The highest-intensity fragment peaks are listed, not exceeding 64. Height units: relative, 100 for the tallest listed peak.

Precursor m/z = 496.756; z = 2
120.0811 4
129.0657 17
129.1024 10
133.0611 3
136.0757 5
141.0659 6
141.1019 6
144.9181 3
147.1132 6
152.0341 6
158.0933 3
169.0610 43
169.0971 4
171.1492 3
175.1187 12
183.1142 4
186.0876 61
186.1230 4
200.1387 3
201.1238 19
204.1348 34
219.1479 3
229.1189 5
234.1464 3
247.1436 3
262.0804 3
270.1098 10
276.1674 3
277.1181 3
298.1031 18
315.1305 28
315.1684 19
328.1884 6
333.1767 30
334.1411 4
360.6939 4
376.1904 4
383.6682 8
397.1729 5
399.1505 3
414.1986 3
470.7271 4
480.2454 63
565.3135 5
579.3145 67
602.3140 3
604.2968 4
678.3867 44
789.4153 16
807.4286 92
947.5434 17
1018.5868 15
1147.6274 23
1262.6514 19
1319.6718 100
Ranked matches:
- GQEVVFEGK	99%
Modifications: none; Share of listed intensity explained: 67%; Order taken from the database: G1-Q2
Interpreted peaks: y(1) = 147.1132 | y(2) = 204.1348 | y(3) = 333.1767 | y(4) = 480.2454 | y(5) = 579.3145 | y(6) = 678.3867 | y(7) = 807.4286 | b(2) = 186.0876 | b(3) = 315.1305 | b(4) = 414.1986 | y(1)-H2O = 129.1024 | y(2)-H2O = 186.1230 | y(3)-H2O = 315.1684 | y(7)-H2O = 789.4153 | b(2)-NH3 = 169.0610 | b(3)-NH3 = 298.1031 | b(4)-NH3 = 397.1729 | a(2) = 158.0933 | EV-CO internal = 201.1238 | VF-CO internal = 219.1479 | EV internal = 229.1189 | VF internal = 247.1436 | FE internal = 277.1181 | EVV internal = 328.1884 | FEG internal = 334.1411 | VFE internal = 376.1904 | immonium F = 120.0811

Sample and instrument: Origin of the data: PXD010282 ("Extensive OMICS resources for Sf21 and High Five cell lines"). The study covers Spodoptera frugiperda and Trichoplusia ni. The sample: strain: High Five; material: cells; extract: tryptic peptides, high pH reversed-phase prefractionated; method: MaxQuant Andromeda peak list, HCD FTMS. Proteins were cut into peptides with trypsin. Multiply charged fragments may be listed at their singly charged m/z, since the data were charge-deconvoluted.